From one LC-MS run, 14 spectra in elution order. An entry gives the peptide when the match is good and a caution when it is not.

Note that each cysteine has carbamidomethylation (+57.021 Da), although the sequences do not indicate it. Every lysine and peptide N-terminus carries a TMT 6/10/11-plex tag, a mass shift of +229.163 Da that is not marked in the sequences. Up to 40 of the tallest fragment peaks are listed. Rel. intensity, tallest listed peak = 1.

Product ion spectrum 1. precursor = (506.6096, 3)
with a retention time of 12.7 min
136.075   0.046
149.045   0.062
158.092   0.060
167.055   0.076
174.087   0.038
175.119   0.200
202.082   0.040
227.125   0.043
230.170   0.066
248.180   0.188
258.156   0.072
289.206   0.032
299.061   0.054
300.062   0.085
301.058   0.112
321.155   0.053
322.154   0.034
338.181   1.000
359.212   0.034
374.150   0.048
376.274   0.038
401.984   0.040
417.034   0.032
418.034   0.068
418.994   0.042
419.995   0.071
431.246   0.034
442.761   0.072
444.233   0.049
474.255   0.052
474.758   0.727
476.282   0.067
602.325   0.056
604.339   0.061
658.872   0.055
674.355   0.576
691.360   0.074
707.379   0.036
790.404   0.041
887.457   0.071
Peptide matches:
#1 NSLSPGEQSTIR (good, 90%)
Modified residues: only the fixed ones | Explained intensity: 14% | Protein match: DUF465 domain-containing protein (DQK91_12040, A0A6P1ZIU7) | Neutral mass: 1516.807 Da
Explained peaks: 175.119: y1, 476.282: y4, 604.339: y5, 790.404: y7, 887.457: y8, 444.233: y8^2, 431.246: b2, 158.092: y1-NH3, 230.170: cleaved tag

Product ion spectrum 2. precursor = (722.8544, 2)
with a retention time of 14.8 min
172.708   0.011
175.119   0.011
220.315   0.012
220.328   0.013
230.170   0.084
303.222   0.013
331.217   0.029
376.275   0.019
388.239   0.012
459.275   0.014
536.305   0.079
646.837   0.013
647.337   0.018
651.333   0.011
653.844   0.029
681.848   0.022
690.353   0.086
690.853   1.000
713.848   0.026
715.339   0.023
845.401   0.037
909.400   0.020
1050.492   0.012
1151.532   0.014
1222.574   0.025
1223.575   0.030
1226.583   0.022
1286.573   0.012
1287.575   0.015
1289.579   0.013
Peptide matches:
#1 TGAGMM[Oxidation]DCK (good, 85%)
Modified residues: oxidation on M6 | Explained intensity: 80% | Protein match: Elongation factor Ts (tsf, A0A6P1ZKE4) | Neutral mass: 1443.694 Da
Explained peaks: 376.275: y1, 536.305: y2, 651.333: y3, 331.217: b1, 388.239: b2, 459.275: b3, 647.337: b5, 909.400: b7, 1050.492: y8-CH4SO, 845.401: b7-CH4SO, 303.222: a1, 690.853: prec-CH4SO^2, 713.848: prec-H2O^2, 230.170: cleaved tag

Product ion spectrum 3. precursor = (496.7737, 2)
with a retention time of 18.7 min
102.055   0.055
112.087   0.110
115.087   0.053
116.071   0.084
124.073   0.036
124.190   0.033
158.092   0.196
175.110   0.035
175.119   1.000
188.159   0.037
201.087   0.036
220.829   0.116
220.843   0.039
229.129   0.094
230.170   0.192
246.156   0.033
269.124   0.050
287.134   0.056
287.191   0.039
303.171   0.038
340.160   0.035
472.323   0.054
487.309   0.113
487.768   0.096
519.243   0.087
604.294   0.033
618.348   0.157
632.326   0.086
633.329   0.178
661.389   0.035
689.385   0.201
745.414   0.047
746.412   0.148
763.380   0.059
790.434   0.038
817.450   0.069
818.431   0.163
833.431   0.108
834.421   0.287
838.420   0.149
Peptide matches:
#1 GLSMAER (good, 95%)
Modified residues: only the fixed ones | Explained intensity: 56% | Protein match: CoA protein activase (DQK91_20115, A0A6P1ZAP5) | Neutral mass: 991.533 Da
Explained peaks: 175.119: y1, 287.191: b1, 487.309: b3, 618.348: b4, 689.385: b5, 818.431: b6, 158.092: y1-NH3, 287.134: y2-NH3, 661.389: a5, 790.434: a6, 487.768: prec-H2O^2, 201.087: internal-AE, 102.055: imm. E, 112.087: imm. R-NH3, 230.170: cleaved tag

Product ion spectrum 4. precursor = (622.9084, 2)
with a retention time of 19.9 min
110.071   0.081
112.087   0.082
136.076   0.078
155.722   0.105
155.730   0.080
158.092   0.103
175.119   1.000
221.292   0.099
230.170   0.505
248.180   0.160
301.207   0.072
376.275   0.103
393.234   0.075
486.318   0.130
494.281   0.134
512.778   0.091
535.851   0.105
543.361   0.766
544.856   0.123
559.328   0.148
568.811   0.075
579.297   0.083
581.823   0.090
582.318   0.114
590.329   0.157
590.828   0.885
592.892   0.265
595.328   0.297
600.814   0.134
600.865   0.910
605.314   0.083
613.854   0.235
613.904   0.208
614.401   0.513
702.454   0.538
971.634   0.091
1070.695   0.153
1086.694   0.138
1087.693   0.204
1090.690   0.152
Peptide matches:
#1 KDGVLVR (fair, 70%)
Neutral mass: 1243.802 Da
Explained peaks: 175.119: y1, 543.361: y5, 702.454: b2, 971.634: b5, 486.318: b5^2, 1070.695: b6, 535.851: b6^2, 158.092: y1-NH3, 613.904: prec-H2O^2, 112.087: imm. R-NH3, 230.170: cleaved tag

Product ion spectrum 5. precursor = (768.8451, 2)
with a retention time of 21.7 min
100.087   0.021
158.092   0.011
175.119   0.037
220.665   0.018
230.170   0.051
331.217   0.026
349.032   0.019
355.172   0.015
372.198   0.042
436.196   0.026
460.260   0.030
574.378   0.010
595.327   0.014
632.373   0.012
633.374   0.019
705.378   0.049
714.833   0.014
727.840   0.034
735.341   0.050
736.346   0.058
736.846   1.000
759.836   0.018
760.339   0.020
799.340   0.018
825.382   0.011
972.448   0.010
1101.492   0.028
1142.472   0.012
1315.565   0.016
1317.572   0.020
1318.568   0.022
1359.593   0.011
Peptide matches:
#1 TEYDSFEGGM[Oxidation]R (good, 90%)
Modified residues: oxidation on M10 | Explained intensity: 81% | Protein match: Deoxyguanosinetriphosphate triphosphohydrolase (E8L03_12505, A0ABX6NGE6) | Neutral mass: 1535.676 Da
Explained peaks: 175.119: y1, 436.196: y4, 799.340: y7, 331.217: b1, 460.260: b2, 825.382: b5, 972.448: b6, 1101.492: b7, 158.092: y1-NH3, 372.198: y4-CH4SO, 735.341: y7-CH4SO, 1142.472: y10-CH4SO, 595.327: a3, 736.846: prec-CH4SO^2, 759.836: prec-H2O^2, 230.170: cleaved tag, 760.339: prec-H2O^2+i

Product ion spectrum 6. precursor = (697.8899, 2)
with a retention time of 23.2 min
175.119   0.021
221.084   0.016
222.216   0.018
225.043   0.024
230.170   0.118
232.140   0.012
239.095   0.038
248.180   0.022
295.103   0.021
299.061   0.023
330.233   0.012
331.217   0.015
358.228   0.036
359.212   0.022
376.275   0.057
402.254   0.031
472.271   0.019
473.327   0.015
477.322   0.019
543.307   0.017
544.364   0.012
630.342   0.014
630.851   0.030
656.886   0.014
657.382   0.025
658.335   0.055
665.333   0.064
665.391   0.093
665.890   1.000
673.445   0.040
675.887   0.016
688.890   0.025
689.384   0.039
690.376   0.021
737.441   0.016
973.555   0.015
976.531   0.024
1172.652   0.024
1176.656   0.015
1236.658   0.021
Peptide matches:
#1 QNADM[Oxidation]LTK (good, 90%)
Modified residues: oxidation on M5 | Explained intensity: 67% | Protein match: Pyruvate:ferredoxin oxidoreductase (nifJ, A0ABX6NC80) | Neutral mass: 1393.765 Da
Explained peaks: 376.275: y1, 477.322: y2, 737.441: y4, 358.228: b1, 472.271: b2, 543.307: b3, 658.335: b4, 673.445: y4-CH4SO, 973.555: y7-CH4SO, 330.233: a1, 630.342: a4, 665.890: prec-CH4SO^2, 230.170: cleaved tag

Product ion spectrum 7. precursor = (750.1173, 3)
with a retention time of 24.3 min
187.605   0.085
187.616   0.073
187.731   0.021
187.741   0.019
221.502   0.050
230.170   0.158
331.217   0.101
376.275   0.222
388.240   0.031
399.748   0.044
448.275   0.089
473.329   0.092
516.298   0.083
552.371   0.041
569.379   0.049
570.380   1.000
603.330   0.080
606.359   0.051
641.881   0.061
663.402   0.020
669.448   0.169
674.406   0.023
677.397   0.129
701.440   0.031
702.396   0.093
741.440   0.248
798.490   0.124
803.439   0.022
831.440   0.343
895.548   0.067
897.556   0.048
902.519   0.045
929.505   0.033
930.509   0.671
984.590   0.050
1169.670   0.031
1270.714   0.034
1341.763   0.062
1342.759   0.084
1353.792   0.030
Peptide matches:
#1 DAAKPAAQAAPPPEVK (good, 90%)
Modified residues: only the fixed ones | Explained intensity: 22% | Protein match: Efflux RND transporter periplasmic adaptor subunit (DQK91_15645, A0A6P1ZHR5) | Neutral mass: 2247.330 Da
Explained peaks: 376.275: y1, 701.440: y4, 798.490: y5, 399.748: y5^2, 895.548: y6, 448.275: y6^2, 606.359: b8^2, 641.881: b9^2, 1353.792: b10, 677.397: b10^2, 388.240: a2, 230.170: cleaved tag
Further peaks fit a co-eluting peptide: TGQSVEVPPK (2+, m/z 750.45): 473.329: y2, 516.298: b3, 570.380: y3, 603.330: b4, 669.448: y4, 702.396: b5, 831.440: b6, 897.556: y6, 930.509: b7, 984.590: y7, 1169.670: y9

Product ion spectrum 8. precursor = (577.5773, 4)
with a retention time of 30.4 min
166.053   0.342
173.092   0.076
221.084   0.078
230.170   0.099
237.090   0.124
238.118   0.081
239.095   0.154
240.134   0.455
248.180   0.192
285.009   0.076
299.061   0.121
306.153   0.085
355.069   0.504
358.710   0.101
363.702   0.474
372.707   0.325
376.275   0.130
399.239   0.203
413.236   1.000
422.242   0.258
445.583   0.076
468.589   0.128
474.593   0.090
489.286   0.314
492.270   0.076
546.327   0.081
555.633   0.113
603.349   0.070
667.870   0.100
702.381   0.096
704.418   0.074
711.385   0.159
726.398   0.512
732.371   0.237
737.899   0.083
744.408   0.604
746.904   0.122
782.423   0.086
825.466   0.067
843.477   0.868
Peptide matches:
#1 AAGSTDPAAVKDEIM[Oxidation]K (tentative, 60%)
Neutral mass: 2306.280 Da
Explained peaks: 376.275: y1, 704.418: y8^2, 732.371: b6, 230.170: cleaved tag

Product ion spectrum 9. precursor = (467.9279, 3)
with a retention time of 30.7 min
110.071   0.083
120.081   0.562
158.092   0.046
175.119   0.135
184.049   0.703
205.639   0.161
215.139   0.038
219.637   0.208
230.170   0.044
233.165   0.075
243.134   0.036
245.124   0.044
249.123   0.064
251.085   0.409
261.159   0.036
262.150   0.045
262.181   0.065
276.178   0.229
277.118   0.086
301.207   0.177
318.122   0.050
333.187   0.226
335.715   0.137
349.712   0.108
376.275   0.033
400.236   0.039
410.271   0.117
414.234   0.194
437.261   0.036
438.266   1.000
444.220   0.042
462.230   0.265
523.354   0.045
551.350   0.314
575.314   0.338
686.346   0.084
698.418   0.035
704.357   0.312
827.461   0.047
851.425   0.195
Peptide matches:
#1 AHLFELEASR (firm, 99%)
Modified residues: only the fixed ones | Explained intensity: 76% | Protein match: HlyD family efflux transporter periplasmic adaptor subunit (DQK91_13225, A0A6P1ZES9) | Neutral mass: 1400.762 Da
Explained peaks: 175.119: y1, 262.150: y2, 333.187: y3, 462.230: y4, 575.314: y5, 704.357: y6, 851.425: y7, 301.207: b1, 438.266: b2, 219.637: b2^2, 551.350: b3, 276.178: b3^2, 698.418: b4, 349.712: b4^2, 827.461: b5, 414.234: b5^2, 158.092: y1-NH3, 245.124: y2-NH3, 444.220: y4-H2O, 686.346: y6-H2O, 410.271: a2, 523.354: a3, 215.139: internal-EL-CO, 233.165: internal-LF-CO, 243.134: internal-EL, 249.123: internal-FE-CO, 261.159: internal-LF, 277.118: internal-FE, 110.071: imm. H, 120.081: imm. F, 230.170: cleaved tag

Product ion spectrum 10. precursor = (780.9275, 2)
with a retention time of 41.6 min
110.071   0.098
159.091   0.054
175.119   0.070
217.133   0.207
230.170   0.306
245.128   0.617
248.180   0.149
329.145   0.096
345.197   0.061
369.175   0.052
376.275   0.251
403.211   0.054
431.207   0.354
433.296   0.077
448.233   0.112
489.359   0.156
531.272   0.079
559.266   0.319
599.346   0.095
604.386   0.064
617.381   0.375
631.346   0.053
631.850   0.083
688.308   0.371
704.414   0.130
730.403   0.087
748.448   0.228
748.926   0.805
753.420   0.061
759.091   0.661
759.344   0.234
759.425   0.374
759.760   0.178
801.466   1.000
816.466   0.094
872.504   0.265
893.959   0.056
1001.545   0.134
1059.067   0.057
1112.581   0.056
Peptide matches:
#1 AIELLQGGM[Oxidation]PMR (tentative, 55%)
#2 AIELLQGGMPM[Oxidation]R (speculative, 5%)
Neutral mass: 1559.840 Da
Explained peaks, assuming the first: 175.119: y1, 403.211: y3, 748.926: prec-CH4SO^2, 230.170: cleaved tag

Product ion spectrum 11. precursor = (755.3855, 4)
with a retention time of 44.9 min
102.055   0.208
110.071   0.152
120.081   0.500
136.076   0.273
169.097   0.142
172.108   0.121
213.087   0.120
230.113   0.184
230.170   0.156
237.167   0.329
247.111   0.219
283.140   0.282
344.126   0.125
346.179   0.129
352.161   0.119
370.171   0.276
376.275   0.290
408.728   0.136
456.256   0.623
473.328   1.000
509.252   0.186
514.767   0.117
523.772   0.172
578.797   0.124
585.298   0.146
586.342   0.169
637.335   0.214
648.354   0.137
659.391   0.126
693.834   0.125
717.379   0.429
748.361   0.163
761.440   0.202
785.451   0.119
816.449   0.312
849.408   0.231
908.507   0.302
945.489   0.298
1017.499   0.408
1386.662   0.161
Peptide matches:
#1 IAGDMVETQVM[Oxidation]VLPGQSPATYEPSPR (good, 90%)
Modified residues: oxidation on M11 | Explained intensity: 48% | Neutral mass: 3017.513 Da
Explained peaks: 456.256: y4, 585.298: y5, 748.361: y6, 849.408: y7, 1017.499: y9, 509.252: y9^2, 1386.662: y13, 693.834: y13^2, 586.342: b4, 717.379: b5, 816.449: b6, 945.489: b7, 283.140: internal-PGQ, 346.179: internal-VM[Oxidation]V, 370.171: internal-PGQS, 102.055: imm. E, 136.076: imm. Y, 230.170: cleaved tag

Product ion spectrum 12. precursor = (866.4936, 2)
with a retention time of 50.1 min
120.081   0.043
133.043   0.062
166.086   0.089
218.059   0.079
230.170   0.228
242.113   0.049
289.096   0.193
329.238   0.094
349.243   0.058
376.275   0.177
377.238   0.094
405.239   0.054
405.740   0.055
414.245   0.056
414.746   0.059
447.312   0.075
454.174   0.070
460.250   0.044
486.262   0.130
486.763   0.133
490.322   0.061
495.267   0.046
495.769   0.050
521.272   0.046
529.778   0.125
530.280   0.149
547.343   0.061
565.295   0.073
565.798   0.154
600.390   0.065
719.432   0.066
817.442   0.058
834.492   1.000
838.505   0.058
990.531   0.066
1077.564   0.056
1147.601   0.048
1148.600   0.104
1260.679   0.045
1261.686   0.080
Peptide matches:
#1 FLGM[Oxidation]EFTTLAK (good, 90%)
Modified residues: oxidation on M4 | Explained intensity: 42% | Neutral mass: 1730.973 Da
Explained peaks: 376.275: y1, 447.312: y2, 377.238: b1, 490.322: b2, 547.343: b3, 349.243: a1, 834.492: prec-CH4SO^2, 120.081: imm. F, 230.170: cleaved tag

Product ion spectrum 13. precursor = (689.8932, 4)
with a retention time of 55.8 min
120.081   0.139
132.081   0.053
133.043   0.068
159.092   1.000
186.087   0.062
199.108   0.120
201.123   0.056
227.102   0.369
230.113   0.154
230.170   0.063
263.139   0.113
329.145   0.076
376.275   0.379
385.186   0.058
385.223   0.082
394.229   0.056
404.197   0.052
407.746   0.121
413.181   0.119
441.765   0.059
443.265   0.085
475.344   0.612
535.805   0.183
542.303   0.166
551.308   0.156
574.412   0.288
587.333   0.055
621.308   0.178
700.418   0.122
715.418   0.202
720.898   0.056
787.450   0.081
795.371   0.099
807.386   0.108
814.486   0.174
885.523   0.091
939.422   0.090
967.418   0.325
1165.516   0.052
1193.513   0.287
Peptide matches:
#1 VLDSAVANAEQLGGVDVDSLVVK (good, 90%)
Modified residues: only the fixed ones | Explained intensity: 29% | Protein match: Large ribosomal subunit protein uL22 (rplV, A0A6P1ZEH5) | Neutral mass: 2755.544 Da
Explained peaks: 376.275: y1, 475.344: y2, 574.412: y3, 715.418: b5, 814.486: b6, 885.523: b7, 329.145: internal-AEQ, 230.170: cleaved tag

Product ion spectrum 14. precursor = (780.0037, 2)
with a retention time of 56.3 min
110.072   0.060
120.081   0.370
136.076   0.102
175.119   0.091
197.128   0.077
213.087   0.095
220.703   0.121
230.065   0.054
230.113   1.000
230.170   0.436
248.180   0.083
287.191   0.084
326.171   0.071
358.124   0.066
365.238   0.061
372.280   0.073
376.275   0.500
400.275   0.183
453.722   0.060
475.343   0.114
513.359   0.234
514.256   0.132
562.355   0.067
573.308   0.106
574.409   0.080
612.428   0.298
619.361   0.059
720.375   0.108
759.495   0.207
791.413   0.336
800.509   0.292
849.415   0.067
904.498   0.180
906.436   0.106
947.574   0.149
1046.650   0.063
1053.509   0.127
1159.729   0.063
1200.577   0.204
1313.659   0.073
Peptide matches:
#1 GILVFPEVVK (firm, 99%)
Modified residues: only the fixed ones | Explained intensity: 48% | Neutral mass: 1557.993 Da
Explained peaks: 376.275: y1, 475.343: y2, 574.409: y3, 800.509: y5, 947.574: y6, 1046.650: y7, 1159.729: y8, 287.191: b1, 400.275: b2, 513.359: b3, 612.428: b4, 759.495: b5, 372.280: a2, 326.171: internal-PEV, 120.081: imm. F, 230.170: cleaved tag
Further peaks fit a co-eluting peptide: DLDFAIIGAGVM[Oxidation]DFDHAMR (3+, m/z 780.38): 175.119: y1, 514.256: y4, 573.308: b3, 720.375: b4, 791.413: b5, 904.498: b6

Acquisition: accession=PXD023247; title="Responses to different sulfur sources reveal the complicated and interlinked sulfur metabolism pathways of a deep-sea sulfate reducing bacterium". Sample organism: Oceanidesulfovibrio marinus. Experimental condition: run type: fraction series; strain: CS1; material: cells. Proteolysis was carried out with trypsin. Acquisition details: instrument Q Exactive Plus, fragmentation HCD.